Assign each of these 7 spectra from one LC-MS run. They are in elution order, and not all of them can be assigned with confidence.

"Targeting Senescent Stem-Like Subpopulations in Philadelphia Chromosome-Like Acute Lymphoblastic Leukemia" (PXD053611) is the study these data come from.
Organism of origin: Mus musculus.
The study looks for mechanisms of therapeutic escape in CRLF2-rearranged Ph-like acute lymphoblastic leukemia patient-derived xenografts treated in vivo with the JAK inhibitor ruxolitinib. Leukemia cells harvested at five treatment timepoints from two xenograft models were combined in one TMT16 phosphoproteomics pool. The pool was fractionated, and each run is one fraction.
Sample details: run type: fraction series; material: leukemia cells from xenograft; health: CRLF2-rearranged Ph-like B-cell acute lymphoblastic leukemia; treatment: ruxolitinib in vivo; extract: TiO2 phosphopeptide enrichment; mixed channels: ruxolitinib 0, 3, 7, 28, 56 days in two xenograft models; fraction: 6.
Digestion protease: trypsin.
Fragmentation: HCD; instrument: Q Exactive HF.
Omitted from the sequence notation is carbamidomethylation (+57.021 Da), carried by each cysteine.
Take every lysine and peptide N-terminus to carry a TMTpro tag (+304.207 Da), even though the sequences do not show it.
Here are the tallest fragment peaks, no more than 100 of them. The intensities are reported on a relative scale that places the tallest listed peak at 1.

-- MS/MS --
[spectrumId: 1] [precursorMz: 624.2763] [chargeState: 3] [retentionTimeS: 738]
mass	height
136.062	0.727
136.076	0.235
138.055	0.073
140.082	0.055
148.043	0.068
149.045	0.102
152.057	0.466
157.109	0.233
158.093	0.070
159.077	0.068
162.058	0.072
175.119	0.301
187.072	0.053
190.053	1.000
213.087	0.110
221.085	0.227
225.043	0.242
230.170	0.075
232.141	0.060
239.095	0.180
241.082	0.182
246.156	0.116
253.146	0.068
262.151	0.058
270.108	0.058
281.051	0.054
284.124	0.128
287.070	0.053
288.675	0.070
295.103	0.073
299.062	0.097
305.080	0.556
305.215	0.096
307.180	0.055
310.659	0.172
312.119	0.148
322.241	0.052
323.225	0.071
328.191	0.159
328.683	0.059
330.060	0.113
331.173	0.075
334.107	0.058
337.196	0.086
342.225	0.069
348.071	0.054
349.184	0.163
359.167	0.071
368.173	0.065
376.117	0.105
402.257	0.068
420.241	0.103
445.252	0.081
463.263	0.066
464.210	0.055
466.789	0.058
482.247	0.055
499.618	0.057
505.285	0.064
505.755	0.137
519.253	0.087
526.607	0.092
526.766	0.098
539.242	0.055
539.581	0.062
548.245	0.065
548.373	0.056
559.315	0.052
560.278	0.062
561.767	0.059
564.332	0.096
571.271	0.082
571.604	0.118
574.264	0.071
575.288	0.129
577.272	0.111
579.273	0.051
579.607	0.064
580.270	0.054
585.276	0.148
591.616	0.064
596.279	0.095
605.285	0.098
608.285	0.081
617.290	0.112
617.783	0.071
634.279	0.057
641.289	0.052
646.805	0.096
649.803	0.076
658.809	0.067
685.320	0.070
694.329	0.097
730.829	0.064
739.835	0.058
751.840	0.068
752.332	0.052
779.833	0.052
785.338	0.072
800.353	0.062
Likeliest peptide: DRY[+79.9663]NSDN[+0.9840]DRSSR via the M+1 peak, 55%
Assignments:
136.076 → immonium Y
157.109 → y1-H2O
158.093 → y1-NH3
175.119 → y1
253.146 → y4++
262.151 → y2
288.675 → b2++
305.215 → tag ion
310.659 → y5++
331.173 → y3-H2O
349.184 → y3
359.167 → y6-H2O++
368.173 → y6++
420.241 → b1
505.285 → y4
559.315 → b2-NH3

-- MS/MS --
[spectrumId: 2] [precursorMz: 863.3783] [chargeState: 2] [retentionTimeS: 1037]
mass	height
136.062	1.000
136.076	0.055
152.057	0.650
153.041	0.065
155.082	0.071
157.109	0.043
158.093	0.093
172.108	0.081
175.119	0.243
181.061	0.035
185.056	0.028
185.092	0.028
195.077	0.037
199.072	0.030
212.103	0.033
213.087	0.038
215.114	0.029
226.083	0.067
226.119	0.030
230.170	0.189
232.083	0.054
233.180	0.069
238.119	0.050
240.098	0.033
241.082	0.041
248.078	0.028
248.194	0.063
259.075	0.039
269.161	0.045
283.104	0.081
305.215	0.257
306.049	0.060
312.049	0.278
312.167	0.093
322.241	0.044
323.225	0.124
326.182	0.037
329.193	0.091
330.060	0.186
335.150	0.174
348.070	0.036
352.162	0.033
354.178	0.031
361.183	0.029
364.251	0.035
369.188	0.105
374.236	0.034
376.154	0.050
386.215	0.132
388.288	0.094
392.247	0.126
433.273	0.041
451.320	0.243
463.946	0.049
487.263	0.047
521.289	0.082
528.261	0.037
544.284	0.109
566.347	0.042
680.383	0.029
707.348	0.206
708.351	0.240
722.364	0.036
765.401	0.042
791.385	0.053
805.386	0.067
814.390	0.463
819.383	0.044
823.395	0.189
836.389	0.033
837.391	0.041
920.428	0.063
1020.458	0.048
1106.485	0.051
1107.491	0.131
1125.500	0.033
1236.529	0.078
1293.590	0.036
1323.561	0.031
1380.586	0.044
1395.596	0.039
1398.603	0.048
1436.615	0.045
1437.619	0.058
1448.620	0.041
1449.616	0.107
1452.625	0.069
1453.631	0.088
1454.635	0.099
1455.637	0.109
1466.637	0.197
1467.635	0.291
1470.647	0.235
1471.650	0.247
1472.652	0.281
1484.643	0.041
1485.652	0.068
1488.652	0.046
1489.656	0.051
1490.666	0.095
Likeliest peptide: SESGGS[+79.9663]EYGTGPGR via the M+1 peak, 95% or SES[+79.9663]GGSEYGTGPGR via the M+1 peak, 5%
Theoretical neutral mass: 1723.7375 Da
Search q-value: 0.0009
Species: Mus musculus
Assignments, assuming the first:
136.076 → immonium Y
157.109 → y1-H2O
158.093 → y1-NH3
175.119 → y1
215.114 → y2-NH3
305.215 → tag ion
312.167 → y3-NH3
329.193 → y3
354.178 → y7++
364.251 → a1
369.188 → y4-NH3
386.215 → y4
392.247 → b1
487.263 → y5
521.289 → b2
544.284 → y6
707.348 → y7
708.351 → y7 M+1
722.364 → b5
791.385 → b6-H3PO4
836.389 → y8
837.391 → y8 M+1
920.428 → b7-H3PO4
1106.485 → y12-H3PO4
1107.491 → y12-H3PO4 M+1

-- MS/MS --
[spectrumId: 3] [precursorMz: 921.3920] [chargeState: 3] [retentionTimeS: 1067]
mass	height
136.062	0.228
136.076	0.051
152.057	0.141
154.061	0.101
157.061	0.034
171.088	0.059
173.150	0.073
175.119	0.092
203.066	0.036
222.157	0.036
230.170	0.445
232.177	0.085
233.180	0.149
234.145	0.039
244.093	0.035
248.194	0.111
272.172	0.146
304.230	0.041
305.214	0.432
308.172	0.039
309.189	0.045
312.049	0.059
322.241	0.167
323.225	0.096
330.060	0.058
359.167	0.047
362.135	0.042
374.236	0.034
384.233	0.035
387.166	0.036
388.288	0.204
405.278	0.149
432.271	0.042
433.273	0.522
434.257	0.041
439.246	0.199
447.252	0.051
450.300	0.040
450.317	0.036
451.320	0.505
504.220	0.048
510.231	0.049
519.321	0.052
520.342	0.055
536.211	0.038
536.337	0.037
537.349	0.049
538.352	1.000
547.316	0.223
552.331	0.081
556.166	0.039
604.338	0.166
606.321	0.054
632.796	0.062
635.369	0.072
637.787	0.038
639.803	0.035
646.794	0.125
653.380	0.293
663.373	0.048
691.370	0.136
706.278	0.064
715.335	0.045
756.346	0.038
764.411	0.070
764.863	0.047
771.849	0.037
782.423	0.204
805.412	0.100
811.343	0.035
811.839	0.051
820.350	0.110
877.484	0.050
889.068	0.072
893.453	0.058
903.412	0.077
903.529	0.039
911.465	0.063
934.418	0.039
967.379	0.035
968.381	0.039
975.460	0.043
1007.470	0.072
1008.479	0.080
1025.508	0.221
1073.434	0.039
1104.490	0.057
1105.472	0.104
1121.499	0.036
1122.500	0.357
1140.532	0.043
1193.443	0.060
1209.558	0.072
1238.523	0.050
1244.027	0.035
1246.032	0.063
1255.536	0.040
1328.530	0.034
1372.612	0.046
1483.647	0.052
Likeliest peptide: no reliable match

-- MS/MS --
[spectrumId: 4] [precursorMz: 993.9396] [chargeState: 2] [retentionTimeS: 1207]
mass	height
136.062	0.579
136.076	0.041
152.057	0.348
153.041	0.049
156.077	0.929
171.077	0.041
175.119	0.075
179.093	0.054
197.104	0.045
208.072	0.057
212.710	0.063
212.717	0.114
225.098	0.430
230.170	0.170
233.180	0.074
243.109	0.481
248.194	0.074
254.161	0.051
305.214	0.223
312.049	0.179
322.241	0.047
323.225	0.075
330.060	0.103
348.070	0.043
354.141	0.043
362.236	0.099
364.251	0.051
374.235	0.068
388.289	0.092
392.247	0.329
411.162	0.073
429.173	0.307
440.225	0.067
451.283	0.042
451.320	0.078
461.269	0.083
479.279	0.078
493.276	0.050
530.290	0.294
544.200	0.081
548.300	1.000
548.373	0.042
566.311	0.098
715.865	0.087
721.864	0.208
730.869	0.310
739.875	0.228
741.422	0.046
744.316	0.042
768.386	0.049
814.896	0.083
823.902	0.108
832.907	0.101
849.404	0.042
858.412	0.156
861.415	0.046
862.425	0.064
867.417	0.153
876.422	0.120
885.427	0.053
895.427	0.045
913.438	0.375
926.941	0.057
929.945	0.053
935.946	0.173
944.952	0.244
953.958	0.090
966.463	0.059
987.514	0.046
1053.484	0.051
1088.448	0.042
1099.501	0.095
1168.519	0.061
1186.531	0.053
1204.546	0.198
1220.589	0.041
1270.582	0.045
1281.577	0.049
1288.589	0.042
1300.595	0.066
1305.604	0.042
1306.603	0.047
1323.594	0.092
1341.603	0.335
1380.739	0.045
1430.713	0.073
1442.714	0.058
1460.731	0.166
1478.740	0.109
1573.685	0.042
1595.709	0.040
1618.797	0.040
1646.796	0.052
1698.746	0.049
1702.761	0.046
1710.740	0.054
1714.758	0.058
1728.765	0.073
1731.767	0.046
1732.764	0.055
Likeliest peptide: SSSPRGEAS[+79.9663]SLN[+0.9840]GESH, 55%
Assignments:
156.077 → y1
225.098 → y2-H2O
243.109 → y2
254.161 → PR internal
305.214 → tag ion
354.141 → y3-H2O
364.251 → a1
392.247 → b1
411.162 → y4-H2O
429.173 → y4
440.225 → PRGE internal
451.283 → a2
461.269 → b2-H2O
479.279 → b2
544.200 → y5
548.300 → b3-H2O
566.311 → b3
730.869 → b12-H3PO4++
744.316 → y7
823.902 → b14-H3PO4++
867.417 → b15-H3PO4++
944.952 → precursor-H3PO4++
987.514 → b7-H2O
1323.594 → y13-H3PO4
1460.731 → b12-H3PO4
1646.796 → b14-H3PO4

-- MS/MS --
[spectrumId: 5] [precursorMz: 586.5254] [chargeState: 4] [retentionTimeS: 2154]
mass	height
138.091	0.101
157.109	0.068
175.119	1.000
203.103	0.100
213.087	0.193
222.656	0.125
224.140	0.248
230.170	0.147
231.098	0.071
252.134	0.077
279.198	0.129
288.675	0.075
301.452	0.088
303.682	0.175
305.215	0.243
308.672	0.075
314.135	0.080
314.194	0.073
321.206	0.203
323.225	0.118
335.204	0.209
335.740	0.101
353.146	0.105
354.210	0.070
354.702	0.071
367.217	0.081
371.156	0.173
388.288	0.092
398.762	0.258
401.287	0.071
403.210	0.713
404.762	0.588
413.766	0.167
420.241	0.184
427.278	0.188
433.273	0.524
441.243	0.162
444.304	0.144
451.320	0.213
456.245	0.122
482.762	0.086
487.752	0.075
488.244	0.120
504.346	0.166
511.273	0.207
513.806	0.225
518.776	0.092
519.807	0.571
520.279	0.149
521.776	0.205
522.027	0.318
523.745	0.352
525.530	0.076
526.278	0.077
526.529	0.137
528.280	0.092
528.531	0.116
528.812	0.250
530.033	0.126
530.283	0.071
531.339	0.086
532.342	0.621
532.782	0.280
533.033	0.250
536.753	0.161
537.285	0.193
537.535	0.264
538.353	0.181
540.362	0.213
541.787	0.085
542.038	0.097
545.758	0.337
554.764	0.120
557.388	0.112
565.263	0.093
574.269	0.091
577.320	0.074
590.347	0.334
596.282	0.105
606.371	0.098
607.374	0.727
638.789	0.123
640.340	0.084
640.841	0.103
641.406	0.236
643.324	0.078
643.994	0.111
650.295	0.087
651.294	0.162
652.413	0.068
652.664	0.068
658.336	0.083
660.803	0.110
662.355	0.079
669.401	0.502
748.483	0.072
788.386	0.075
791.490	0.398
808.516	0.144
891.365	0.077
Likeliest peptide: DRGGDTS[+79.9663]DTESS[+79.9663]IIIRR via the M+1 peak, 30% or DRGGDTS[+79.9663]DTES[+79.9663]SIIIRR via the M+1 peak, 25% or DRGGDT[+79.9663]SDTESS[+79.9663]IIIRR via the M+1 peak, 15% or DRGGDT[+79.9663]SDTES[+79.9663]SIIIRR via the M+1 peak, 10%
Assignments, assuming the first:
157.109 → y1-H2O
175.119 → y1
222.656 → y3++
279.198 → y4++
288.675 → b2++
305.215 → tag ion
308.672 → b3-NH3++
314.194 → y2-NH3
335.740 → y5++
403.210 → b5++
413.766 → y7-H3PO4++
420.241 → b1
427.278 → y3-NH3
444.304 → y3
488.244 → b7-H3PO4++
528.812 → y9-H3PO4++
540.362 → y4-NH3
545.758 → b8-H3PO4++
557.388 → y4
596.282 → b9-H3PO4++
660.803 → b10-H3PO4++
788.386 → b5-NH3

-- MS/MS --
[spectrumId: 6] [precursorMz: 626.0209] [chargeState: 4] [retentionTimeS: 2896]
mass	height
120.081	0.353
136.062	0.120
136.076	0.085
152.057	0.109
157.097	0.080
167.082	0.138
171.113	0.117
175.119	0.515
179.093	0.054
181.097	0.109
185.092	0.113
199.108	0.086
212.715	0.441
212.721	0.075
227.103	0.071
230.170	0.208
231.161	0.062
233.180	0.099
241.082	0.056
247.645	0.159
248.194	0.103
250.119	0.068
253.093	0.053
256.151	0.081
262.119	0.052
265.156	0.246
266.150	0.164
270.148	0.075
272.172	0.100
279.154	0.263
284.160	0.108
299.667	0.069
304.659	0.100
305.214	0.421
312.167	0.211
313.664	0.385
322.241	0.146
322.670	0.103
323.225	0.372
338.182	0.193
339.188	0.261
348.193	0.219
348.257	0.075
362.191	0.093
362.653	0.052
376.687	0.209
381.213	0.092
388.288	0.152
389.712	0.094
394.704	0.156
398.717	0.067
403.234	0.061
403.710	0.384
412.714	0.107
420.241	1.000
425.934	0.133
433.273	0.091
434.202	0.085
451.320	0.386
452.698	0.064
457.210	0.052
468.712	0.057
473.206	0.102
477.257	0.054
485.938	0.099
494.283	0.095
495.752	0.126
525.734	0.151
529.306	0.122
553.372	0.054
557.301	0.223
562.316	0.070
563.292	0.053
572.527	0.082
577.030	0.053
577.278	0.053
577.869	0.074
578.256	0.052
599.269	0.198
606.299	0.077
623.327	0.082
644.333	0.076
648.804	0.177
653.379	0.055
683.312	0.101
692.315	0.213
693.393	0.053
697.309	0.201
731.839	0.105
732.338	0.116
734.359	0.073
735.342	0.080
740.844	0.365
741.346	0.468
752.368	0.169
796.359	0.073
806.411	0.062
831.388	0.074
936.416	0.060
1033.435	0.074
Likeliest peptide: DHS[+79.9663]PTPSVFNS[+79.9663]DEERYR via the M+1 peak, 70% or DHSPT[+79.9663]PSVFNS[+79.9663]DEERYR via the M+1 peak, 25%
Species: Mus musculus
Assignments, assuming the first:
120.081 → immonium F
136.076 → immonium Y
157.097 → PS-CO internal
167.082 → PS-H2O internal
171.113 → PT-CO internal
175.119 → y1
181.097 → PT-H2O internal
185.092 → PS internal
199.108 → PT internal
247.645 → y3++
262.119 → FN internal
266.150 → PSV-H2O internal
270.148 → b2-H2O++
279.154 → b2++
284.160 → PSV internal
305.214 → tag ion
312.167 → y4++
313.664 → b3-H3PO4++
338.182 → y2
362.191 → b4-H3PO4++
362.653 → b3++
376.687 → y5++
412.714 → b5-H3PO4++
420.241 → b1
434.202 → y6++
452.698 → b5-H2O++
468.712 → y7-H3PO4++
477.257 → y3-NH3
494.283 → y3
525.734 → y8-H3PO4++
529.306 → a2
557.301 → b2
578.256 → EERY internal
599.269 → y9-H3PO4++
606.299 → y4-NH3
623.327 → y4
648.804 → y10-H3PO4++
692.315 → y11-H3PO4++
734.359 → y5-H2O
735.342 → y5-NH3
740.844 → y12-H3PO4++
741.346 → y12-H3PO4++ M+1
752.368 → y5
936.416 → y7-H3PO4

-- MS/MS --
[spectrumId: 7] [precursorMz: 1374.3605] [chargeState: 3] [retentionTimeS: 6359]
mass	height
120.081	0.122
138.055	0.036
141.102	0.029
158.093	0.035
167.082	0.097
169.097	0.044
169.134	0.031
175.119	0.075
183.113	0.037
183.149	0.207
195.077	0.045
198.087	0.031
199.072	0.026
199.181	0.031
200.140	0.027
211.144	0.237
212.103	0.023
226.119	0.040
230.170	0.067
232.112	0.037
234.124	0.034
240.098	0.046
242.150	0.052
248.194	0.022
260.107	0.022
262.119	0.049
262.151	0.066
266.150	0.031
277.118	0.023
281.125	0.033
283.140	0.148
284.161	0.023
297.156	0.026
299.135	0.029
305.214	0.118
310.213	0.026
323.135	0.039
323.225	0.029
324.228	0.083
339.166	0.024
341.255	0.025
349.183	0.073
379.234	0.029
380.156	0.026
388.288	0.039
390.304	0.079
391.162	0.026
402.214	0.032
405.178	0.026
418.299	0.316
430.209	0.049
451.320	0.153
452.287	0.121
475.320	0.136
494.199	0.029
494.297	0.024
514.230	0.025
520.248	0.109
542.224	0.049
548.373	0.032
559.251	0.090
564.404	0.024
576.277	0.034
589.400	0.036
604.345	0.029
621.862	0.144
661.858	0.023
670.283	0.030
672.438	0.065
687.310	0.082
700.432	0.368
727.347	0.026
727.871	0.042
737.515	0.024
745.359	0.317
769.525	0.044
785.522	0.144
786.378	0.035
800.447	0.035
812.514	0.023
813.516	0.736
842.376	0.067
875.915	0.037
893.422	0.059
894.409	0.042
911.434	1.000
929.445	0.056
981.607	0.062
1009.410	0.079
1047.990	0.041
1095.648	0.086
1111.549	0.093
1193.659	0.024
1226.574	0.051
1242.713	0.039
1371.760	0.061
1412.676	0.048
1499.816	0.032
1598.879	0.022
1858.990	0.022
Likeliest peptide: LGPQLPANFEQVCVPLIQSTISVDSIPS[+79.9663]PQGNSSR via the M+1 peak, 65% or LGPQLPANFEQVCVPLIQ[+0.9840]STISVDSIPS[+79.9663]PQGNSSR, 30%
Species: Mus musculus
Assignments, assuming the first:
120.081 → immonium F
141.102 → PA-CO internal
158.093 → y1-NH3
169.097 → PA internal
175.119 → y1
183.149 → LP-CO internal
211.144 → LP internal
226.119 → PQ internal
232.112 → VC-CO internal
234.124 → NF-CO internal
242.150 → QL internal
260.107 → VC internal
262.119 → NF internal
262.151 → y2
277.118 → FE internal
283.140 → GPQ internal
305.214 → tag ion
310.213 → VPL internal
324.228 → PLI internal
349.183 → y3
390.304 → a1
391.162 → NFE internal
405.178 → FEQ internal
418.299 → b1
430.209 → PANF internal
452.287 → PLIQ internal
475.320 → b2
520.248 → y5
559.251 → PANFE internal
672.438 → a4
687.310 → PANFEQ internal
700.432 → b4
727.347 → y7-H2O
745.359 → y7
785.522 → a5
813.516 → b5
911.434 → y9-H3PO4
981.607 → b7
1009.410 → y9
1095.648 → b8
1111.549 → y11-H3PO4
1226.574 → y12-H3PO4
1242.713 → b9
1371.760 → b10
1412.676 → y14-H3PO4
1499.816 → b11
1598.879 → b12